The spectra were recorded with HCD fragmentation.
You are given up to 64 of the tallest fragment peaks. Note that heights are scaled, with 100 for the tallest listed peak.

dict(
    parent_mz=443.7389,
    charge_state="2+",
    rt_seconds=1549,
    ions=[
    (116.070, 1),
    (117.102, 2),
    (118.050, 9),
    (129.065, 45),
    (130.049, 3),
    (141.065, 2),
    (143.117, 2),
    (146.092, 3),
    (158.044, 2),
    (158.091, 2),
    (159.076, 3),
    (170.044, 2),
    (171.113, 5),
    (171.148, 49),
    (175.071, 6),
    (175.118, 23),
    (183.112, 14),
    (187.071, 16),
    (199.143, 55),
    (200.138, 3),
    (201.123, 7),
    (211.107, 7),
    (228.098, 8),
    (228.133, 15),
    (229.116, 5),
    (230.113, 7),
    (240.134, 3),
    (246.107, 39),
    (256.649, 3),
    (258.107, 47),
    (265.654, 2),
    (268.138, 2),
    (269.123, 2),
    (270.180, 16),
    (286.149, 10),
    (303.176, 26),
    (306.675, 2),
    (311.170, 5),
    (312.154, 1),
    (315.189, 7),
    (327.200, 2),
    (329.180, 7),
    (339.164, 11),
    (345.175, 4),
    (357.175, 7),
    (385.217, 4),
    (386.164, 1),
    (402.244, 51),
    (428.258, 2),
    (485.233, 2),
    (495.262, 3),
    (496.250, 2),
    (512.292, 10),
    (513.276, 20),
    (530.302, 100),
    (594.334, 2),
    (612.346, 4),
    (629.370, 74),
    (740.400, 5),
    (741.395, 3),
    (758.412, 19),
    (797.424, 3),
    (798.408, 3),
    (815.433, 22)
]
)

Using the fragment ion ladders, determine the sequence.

Precursor neutral mass is 885.463 Da (m/z 443.7389, charge state 2+).

y series from the C-terminal end, starting value H2O + H+ (19.018):
y1 175.118: +156.100 = R
y2 303.176: +128.058 = Q
y3 402.244: +99.068 = V
y4 530.302: +128.058 = Q
y5 629.370: +99.068 = V
y6 758.412: +129.042 = E
y7 815.433: +57.021 = G
Final y -> MH+: 71.04 = A

b series, reading in from the N-terminus, initial value a proton (1.007):
b(n) 129.065: +128.058 = a gap, perhaps Q, or A + G
b(n) 258.107: +129.042 = E
b(n) 357.175: +99.068 = V
b(n) 485.233: +128.058 = Q
The gap from the last b ion to the whole peptide (MH+, less water) is 383.23, which corresponds to residues left unassigned

This spectrum was matched to AGEVQVQR, which has a computed mass of 885.467 Da.

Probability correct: 99%
Peak assignments: b2 (129.07) | y1-17 (158.09) | GE-28 internal (159.08) | y1 (175.12) | GE internal (187.07) | VQ-28 internal (200.14) | EV-28 internal (201.12) | EV-18 internal (211.11) | VQ internal (228.13) | EV internal (229.12) | a3 (230.11) | b3 (258.11) | y4(2+) (265.65) | y2-17 (286.15) | y2 (303.18) | y5-17(2+) (306.68) | y5(2+) (315.19) | VQV internal (327.20) | a4 (329.18) | b4-18 (339.16) | b4 (357.18) | y3-17 (385.22) | y3 (402.24) | b5 (485.23) | y4-18 (512.29) | y4-17 (513.28) | y4 (530.30) | y5-17 (612.35) | y5 (629.37) | y6-18 (740.40) | y6 (758.41) | y7-18 (797.42) | y7-17 (798.41) | y7 (815.43)